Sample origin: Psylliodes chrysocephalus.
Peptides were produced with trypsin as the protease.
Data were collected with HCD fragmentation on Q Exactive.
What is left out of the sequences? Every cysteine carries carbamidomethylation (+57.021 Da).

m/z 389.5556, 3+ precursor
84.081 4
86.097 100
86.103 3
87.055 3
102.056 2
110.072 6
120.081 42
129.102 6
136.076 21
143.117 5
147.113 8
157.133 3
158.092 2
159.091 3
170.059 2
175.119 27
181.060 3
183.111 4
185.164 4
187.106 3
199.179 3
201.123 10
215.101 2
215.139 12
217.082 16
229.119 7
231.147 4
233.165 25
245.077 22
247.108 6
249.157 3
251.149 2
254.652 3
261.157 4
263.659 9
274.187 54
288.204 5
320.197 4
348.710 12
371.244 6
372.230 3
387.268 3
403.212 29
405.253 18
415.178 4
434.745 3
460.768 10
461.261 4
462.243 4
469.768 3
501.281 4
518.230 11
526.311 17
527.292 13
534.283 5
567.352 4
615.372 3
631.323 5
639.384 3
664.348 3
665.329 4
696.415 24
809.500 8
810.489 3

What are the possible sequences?
IDELGLHTLR
Match confidence: 0.99
Runners-up: none in contention

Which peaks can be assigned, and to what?
86.097: imm(L/I)
102.056: imm(E)
110.072: imm(H)
158.092: y1-NH3
175.119: y1
201.123: a2
215.139: TL internal
217.082: DE-CO internal
229.119: b2
245.077: DE internal
251.149: LH internal
254.652: y4-H2O++
263.659: y4++
288.204: y2
320.197: y5++
348.710: y6++
371.244: y3-H2O
405.253: y7++
460.768: y8-H2O++
461.261: y8-NH3++
469.768: y8++
526.311: y4
527.292: y9++
696.415: y6
809.500: y7

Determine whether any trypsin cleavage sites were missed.
The peptide contains none.

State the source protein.
ABC-type glutathione-S-conjugate transporter (PSYICH_LOCUS5655, A0A9P0G7P5), residues 1548 to 1557 (shared; other genes: 1).